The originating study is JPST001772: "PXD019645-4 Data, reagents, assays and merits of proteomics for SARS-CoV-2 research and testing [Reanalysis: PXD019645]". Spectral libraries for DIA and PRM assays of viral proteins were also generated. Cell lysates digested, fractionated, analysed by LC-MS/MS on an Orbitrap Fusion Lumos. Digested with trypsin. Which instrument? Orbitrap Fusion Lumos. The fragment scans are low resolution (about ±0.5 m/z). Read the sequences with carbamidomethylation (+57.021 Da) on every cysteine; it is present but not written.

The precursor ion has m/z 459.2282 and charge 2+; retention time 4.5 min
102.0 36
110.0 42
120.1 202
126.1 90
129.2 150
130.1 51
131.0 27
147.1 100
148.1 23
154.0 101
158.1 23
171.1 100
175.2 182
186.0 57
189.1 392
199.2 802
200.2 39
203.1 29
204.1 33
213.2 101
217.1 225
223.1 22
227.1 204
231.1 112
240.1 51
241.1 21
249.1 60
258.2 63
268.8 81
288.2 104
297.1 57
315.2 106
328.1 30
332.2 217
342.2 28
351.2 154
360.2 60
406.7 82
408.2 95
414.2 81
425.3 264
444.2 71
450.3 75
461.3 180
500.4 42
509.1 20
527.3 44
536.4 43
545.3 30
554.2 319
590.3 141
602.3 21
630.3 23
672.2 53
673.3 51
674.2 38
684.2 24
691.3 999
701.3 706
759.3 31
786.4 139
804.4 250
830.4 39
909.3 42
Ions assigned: 175.2 -> y1 +R, 288.2 -> y2 +I, 425.3 -> y3 +H, 554.2 -> y4 +E, 701.3 -> y5 +F, 351.2 -> y5++, 830.4 -> y6 +E, 217.1 -> b2 +SE, 630.3 -> b5 +FEH, 158.1 -> y1-NH3, 408.2 -> y3-NH3, 268.8 -> y4-H2O++, 406.7 -> y6-H2O++, 189.1 -> a2, 450.3 -> precursor-H2O++, 110.0 -> imm(H), 120.1 -> imm(F)
Rank 1: SEFEHIR
Estimated probability: 99%
Mods: none; Calculated mass: 916.4403 Da; Precursor mass error: +1.7 ppm; Share of listed intensity explained: 37%; Bond coverage: 6 of 6; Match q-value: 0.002; Residues the ladder does not order: none